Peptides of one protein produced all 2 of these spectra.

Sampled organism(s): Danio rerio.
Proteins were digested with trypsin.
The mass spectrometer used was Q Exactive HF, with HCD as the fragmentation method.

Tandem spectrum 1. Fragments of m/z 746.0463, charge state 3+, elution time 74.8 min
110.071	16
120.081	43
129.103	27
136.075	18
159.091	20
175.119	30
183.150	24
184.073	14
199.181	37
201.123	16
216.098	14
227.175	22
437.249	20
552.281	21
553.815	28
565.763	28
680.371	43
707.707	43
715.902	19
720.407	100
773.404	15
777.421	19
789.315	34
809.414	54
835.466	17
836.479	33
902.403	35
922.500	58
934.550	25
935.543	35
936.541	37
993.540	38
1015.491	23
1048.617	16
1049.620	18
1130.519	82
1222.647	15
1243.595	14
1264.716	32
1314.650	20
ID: DC[+57.0215]RLEDLLDLALEKDYVR (0.99)
Assignments: 136.075 immonium Y | 175.119 y1 | 199.181 int LL-CO | 227.175 int LL | 437.249 y3 | 552.281 y4 | 553.815 y9²⁺ | 565.763 b9²⁺ | 680.371 y5 | 707.707 y17³⁺ | 715.902 y12-NH3²⁺ | 773.404 y13-NH3²⁺ | 789.315 b6 | 809.414 y6 | 902.403 b7 | 922.500 y7 | 993.540 y8 | 1015.491 b8 | 1130.519 b9 | 1243.595 b10 | 1314.650 b11

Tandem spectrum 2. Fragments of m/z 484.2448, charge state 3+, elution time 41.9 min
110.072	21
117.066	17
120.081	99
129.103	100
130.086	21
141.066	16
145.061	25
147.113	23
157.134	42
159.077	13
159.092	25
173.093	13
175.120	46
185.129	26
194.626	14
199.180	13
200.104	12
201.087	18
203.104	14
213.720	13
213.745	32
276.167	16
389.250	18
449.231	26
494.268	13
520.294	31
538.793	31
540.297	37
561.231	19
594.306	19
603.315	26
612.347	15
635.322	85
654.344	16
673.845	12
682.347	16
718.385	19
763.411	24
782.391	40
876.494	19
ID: SGTEAELKDMITR (0.99)
Assignments: 117.066 a2 | 145.061 b2 | 175.120 y1 | 276.167 y2 | 389.250 y3 | 494.268 y8-H2O²⁺ | 520.294 y4 | 538.793 y9²⁺ | 594.306 y10-H2O²⁺ | 603.315 y10²⁺ | 635.322 y5 | 673.845 y12-NH3²⁺ | 682.347 y12²⁺ | 763.411 y6 | 876.494 y7

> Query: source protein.
Alpha-amylase (amy2al2, Q6DHR7).

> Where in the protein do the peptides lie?
SGTEAELKDMITR (88-100), DCRLEDLLDLALEKDYVR (174-191).

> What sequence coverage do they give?
Coverage by residue: 31 of 512 (6%).